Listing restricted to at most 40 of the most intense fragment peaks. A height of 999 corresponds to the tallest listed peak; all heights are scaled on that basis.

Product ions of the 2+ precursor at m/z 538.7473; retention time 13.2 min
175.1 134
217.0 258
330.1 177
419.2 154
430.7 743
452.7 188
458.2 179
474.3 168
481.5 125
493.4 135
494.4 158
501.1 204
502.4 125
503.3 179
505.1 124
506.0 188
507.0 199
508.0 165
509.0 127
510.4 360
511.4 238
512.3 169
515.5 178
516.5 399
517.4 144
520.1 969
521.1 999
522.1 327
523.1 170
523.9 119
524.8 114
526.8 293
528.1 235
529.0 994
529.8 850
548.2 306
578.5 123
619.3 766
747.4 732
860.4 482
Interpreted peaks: y1 +R 175.1, y3 +Q[Deamidated]D 419.2, y4 +E 548.2, y5 +A 619.3, y6 +Q 747.4, y7 +I 860.4, y7^2 430.7, b2 +SE 217.0, b3 +I 330.1, b4 +Q 458.2
Best hit: SEIQAEQ[Deamidated]DR
Reliability: fairly confident
Next best: none
Explained intensity: 31% | Backbone bonds with an ion: 6 of 8 | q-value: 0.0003 | Organism: Homo sapiens | Residues whose order the peaks leave open: S1-E2, Q7-D8

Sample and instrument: Sample origin: Homo sapiens. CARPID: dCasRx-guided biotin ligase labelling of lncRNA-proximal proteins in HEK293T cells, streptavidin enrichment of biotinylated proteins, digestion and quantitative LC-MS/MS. Sample conditions: strain: HEK293T; material: cells; treatment: bait: MALAT1-targeting guide RNA; method: CARPID proximity labelling, LC-MS/MS. Digestion protease: trypsin. MS2 resolution: low (0.5 m/z tolerance).